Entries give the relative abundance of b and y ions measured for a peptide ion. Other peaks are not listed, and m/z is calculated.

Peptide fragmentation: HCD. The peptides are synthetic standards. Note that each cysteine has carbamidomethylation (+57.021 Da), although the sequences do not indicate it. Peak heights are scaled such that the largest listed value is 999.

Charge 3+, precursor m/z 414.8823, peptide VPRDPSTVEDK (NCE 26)
147.113[38] (y1)
197.128[5] (b2)
234.632[57] (b4^2+)
245.629[13] (y4^2+)
262.140[84] (y2)
283.158[12] (b5^2+)
296.153[18] (y5^2+)
326.674[41] (b6^2+)
377.198[6] (b7^2+)
388.195[33] (y7^2+)
391.182[61] (y3)
426.732[2] (b8^2+)
468.257[60] (b4)
490.251[87] (y4)
491.254[22] (b9^2+)
523.759[44] (y9^2+)
548.767[4] (b10^2+)
565.309[18] (b5)
572.286[999] (y10^2+)
591.298[116] (y5)
652.341[25] (b6)
678.330[21] (y6)
753.389[40] (b7)
775.383[36] (y7)
852.457[5] (b8)
890.410[2] (y8)

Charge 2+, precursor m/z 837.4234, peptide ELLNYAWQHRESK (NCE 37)
147.113[122] (y1)
234.145[118] (y2)
243.134[999] (b2)
519.289[169] (y4)
521.265[87] (y8^2+)
656.347[485] (y5)
716.360[80] (y11^2+)
784.406[311] (y6)
970.485[719] (y7)
1041.522[683] (y8)
1204.586[344] (y9)
1318.629[400] (y10)
1431.713[141] (y11)

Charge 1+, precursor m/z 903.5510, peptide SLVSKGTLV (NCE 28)
201.123[349] (b2)
300.192[443] (b3)
387.224[403] (b4)
515.319[258] (b5)
517.334[646] (y5)
572.340[378] (b6)
604.366[827] (y6)
673.388[907] (b7)
703.435[242] (y7)
786.472[999] (b8)

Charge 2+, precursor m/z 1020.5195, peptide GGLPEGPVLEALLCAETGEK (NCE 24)
147.113[15] (y1)
228.134[16] (b3)
325.187[12] (b4)
333.177[16] (y3)
434.225[31] (y4)
454.230[35] (b5)
511.251[47] (b6)
634.304[32] (y6)
707.372[40] (b8)
765.398[19] (y14^2+)
793.908[18] (y15^2+)
794.335[66] (y7)
820.456[36] (b9)
906.956[814] (y17^2+)
949.499[25] (b10)
963.498[35] (y18^2+)
992.009[13] (y19^2+)
1020.503[999] (y9)
1020.536[999] (b11)
1091.540[72] (y10)
1133.620[17] (b12)
1220.583[55] (y11)
1246.704[20] (b13)
1333.667[50] (y12)
1529.788[72] (y14)
1586.809[61] (y15)
1715.852[11] (y16)

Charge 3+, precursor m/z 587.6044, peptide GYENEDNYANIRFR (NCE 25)
221.092[217] (b2)
350.135[59] (b3)
353.211[15] (y5^2+)
388.730[58] (y6^2+)
470.262[53] (y7^2+)
527.283[132] (y8^2+)
584.797[344] (y9^2+)
593.220[26] (b5)
649.318[292] (y10^2+)
706.339[765] (y11^2+)
770.861[999] (y12^2+)

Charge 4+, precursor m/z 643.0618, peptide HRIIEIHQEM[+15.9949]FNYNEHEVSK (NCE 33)
147.113[770] (y1)
234.145[492] (y2)
300.161[295] (y5^2+)
325.193[153] (b5^2+)
333.213[141] (y3)
386.212[301] (b9^3+)
421.704[112] (y7^2+)
435.224[166] (b10^3+)
450.264[463] (b7^2+)
462.256[194] (y4)
503.235[105] (y8^2+)
514.293[487] (b8^2+)
578.815[617] (b9^2+)
599.315[539] (y5)
603.262[124] (y14^3+)
649.378[964] (b5)
652.332[438] (b10^2+)
703.330[136] (b16^3+)
725.867[168] (b11^2+)
728.357[326] (y6)
746.345[172] (b17^3+)
762.462[999] (b6)
782.888[580] (b12^2+)
842.400[552] (y7)
864.420[152] (b13^2+)
899.521[166] (b7)
985.963[133] (b15^2+)

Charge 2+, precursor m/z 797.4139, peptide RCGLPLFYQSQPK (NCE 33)
147.113[132] (y1)
244.166[999] (y2)
317.139[9] (b2)
349.194[9] (b6^2+)
372.224[11] (y3)
374.160[29] (b3)
422.729[78] (b7^2+)
459.256[182] (y4)
487.245[216] (b4)
504.260[65] (b8^2+)
554.295[20] (y9^2+)
568.289[26] (b9^2+)
584.297[9] (b5)
587.315[42] (y5)
611.805[27] (b10^2+)
697.381[264] (b6)
750.378[38] (y6)
844.450[514] (b7)
897.446[36] (y7)
1007.513[228] (b8)
1107.583[157] (y9)
1135.572[137] (b9)
1222.604[158] (b10)
1350.662[417] (b11)

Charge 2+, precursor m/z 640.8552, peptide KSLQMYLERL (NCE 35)
132.102[33] (y1)
216.134[182] (b2)
288.203[253] (y2)
329.218[83] (b3)
417.246[173] (y3)
457.277[32] (b4)
530.330[229] (y4)
575.308[67] (b9^2+)
588.317[18] (b5)
693.393[500] (y5)
751.381[35] (b6)
824.433[828] (y6)
864.465[21] (b7)
952.492[799] (y7)
993.507[22] (b8)
1065.576[537] (y8)
1152.608[999] (y9)

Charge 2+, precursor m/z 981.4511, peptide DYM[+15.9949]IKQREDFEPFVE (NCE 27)
148.060[32] (y1)
247.129[185] (y2)
279.098[59] (b2)
394.197[45] (y3)
426.133[363] (b3)
491.250[999] (y4)
539.217[72] (b4)
598.274[34] (b9^2+)
620.293[80] (y5)
671.808[27] (b10^2+)
712.346[34] (y11^2+)
736.330[257] (b11^2+)
767.361[27] (y6)
768.888[63] (y12^2+)
784.856[257] (b12^2+)
795.371[27] (b6)
842.406[49] (y13^2+)
858.390[477] (b13^2+)
907.925[529] (b14^2+)
923.938[91] (y14^2+)
951.472[24] (b7)
1080.514[39] (b8)
1167.532[51] (y9)
1195.541[89] (b9)
1295.590[70] (y10)
1342.610[38] (b10)
1423.685[38] (y11)
1471.652[202] (b11)
1536.769[17] (y12)

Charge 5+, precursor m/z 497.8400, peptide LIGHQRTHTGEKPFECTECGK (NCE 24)
147.113[96] (y1)
182.586[60] (y3^2+)
204.134[137] (y2)
227.175[999] (b2)
297.631[113] (y5^2+)
315.179[40] (b8^3+)
348.861[86] (b9^3+)
364.165[863] (y3)
367.869[36] (b10^3+)
377.647[156] (y6^2+)
442.168[42] (y7^2+)
472.265[473] (b8^2+)
493.208[690] (y4)
514.890[296] (y13^3+)
534.955[45] (b14^3+)
577.969[397] (b15^3+)
628.276[56] (y10^2+)
631.313[286] (b16^3+)
646.293[71] (y16^3+)
664.995[301] (b17^3+)
688.979[185] (y17^3+)
708.009[91] (b18^3+)
721.308[217] (y12^2+)
754.286[187] (y6)
771.832[152] (y13^2+)

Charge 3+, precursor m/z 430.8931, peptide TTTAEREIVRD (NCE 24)
134.045[3] (y1)
195.111[1] (y3^2+)
203.103[131] (b2)
251.653[1] (y4^2+)
290.146[4] (y2)
304.150[1] (b3)
389.214[13] (y3)
394.225[22] (y6^2+)
458.746[39] (y7^2+)
494.265[160] (y8^2+)
502.298[7] (y4)
544.788[999] (y9^2+)
595.312[205] (y10^2+)
631.341[4] (y5)
789.374[1] (b7)

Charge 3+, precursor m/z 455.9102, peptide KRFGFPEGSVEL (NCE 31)
132.102[999] (y1)
318.684[40] (b5^2+)
367.211[84] (b6^2+)
431.732[96] (b7^2+)
460.243[88] (b8^2+)
503.759[437] (b9^2+)
504.266[282] (y5)
553.293[170] (b10^2+)
617.814[105] (b11^2+)
636.362[276] (b5)
862.457[162] (b7)
919.478[131] (b8)
1006.510[230] (b9)

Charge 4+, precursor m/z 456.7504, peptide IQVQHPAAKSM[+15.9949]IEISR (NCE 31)
175.119[65] (y1)
242.150[171] (b2)
262.151[66] (y2)
341.218[16] (b3)
375.235[107] (y3)
406.889[153] (y11^3+)
452.575[215] (y12^3+)
490.266[72] (y8^2+)
495.261[12] (y13^3+)
504.278[183] (y4)
525.784[127] (y9^2+)
528.284[142] (y14^3+)
561.303[119] (y10^2+)
570.970[48] (y15^3+)
609.829[999] (y11^2+)
617.362[157] (y5)
678.359[166] (y12^2+)
742.388[15] (y13^2+)
764.397[43] (y6)
851.429[188] (y7)
979.524[17] (y8)
1050.561[43] (y9)
1121.598[36] (y10)
1218.651[23] (y11)